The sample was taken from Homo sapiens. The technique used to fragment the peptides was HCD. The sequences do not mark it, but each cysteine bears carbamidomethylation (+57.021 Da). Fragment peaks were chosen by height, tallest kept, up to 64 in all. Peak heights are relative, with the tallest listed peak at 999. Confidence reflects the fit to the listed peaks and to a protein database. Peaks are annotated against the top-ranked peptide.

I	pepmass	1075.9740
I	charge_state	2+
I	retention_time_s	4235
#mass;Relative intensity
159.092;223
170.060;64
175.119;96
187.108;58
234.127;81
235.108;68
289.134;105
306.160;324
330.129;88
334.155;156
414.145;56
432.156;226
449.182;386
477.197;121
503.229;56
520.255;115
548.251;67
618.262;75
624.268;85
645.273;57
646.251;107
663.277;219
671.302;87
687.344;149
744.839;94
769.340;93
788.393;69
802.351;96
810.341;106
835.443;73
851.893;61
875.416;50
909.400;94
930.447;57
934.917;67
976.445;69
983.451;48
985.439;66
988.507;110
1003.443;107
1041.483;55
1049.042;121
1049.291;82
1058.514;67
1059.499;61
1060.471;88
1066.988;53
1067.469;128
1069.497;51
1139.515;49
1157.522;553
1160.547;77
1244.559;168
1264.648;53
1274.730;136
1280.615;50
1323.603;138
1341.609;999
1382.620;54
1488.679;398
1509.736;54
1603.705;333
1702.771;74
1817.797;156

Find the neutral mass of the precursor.
Neutral mass: 2149.933 Da; formula: (m/z − 1.00728) × 2.

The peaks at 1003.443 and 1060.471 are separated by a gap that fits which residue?
Measured gap 57.028 versus residue mass 57.021: a match to glycine (G).

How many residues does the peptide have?
Its length is 19 residues.

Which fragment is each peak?
159.09 immonium W, 306.16 a2, 330.13 int(DVD), 334.16 b2, 449.18 b3, 477.20 int(FDVD), 520.26 a4, 548.25 b4, 645.27 b5-H2O, 663.28 b5, 671.30 y13++, 744.84 y14++, 769.34 y7, 802.35 y15++, 810.34 b6, 851.89 y16++, 909.40 y17++, 934.92 b17++, 976.45 b18-H2O++, 985.44 b18++, 1003.44 y9, 1060.47 y10, 1067.47 p-NH3++, 1139.52 y11-H2O, 1157.52 y11, 1244.56 y12, 1323.60 y13-H2O, 1341.61 y13, 1382.62 b12, 1488.68 y14, 1603.71 y15, 1702.77 y16, 1817.80 y17

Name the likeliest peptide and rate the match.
{"WFDVDFPSPGPHGGDKETY": 0.99}

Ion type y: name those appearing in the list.
y7, y9, y10, y11, y12, y13, y14, y15, y16 and y17.

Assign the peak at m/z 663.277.
m/z 663.277 = b5; the first 5 residues (WFDVD), charge 1+.

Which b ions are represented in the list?
b2, b3, b4, b5, b6, b12, b17 and b18.